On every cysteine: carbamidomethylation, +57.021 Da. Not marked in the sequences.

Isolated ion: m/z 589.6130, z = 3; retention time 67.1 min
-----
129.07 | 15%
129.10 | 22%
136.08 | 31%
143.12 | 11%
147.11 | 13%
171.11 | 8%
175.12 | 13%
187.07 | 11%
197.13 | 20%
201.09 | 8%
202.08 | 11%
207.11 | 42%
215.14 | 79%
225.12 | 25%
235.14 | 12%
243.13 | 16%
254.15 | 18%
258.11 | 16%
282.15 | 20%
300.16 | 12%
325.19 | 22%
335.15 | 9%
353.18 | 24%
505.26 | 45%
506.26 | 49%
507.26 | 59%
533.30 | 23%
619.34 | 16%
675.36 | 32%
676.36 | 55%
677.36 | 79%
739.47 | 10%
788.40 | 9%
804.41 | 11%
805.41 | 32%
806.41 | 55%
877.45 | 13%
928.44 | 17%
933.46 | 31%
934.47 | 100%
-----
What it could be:
* SFYVGDAVSEEDIHAK, probability 0.60
* another sequence or form, probability 0.40
Measured neutral mass: 1765.817 Da
Identified fragments:
ion	m/z
y1-H2O	129.10
imm(Y)	136.08
y1	147.11
a2	207.11
y9-H2O^2	505.26
y8	928.44

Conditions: The peptides result from digestion with trypsin.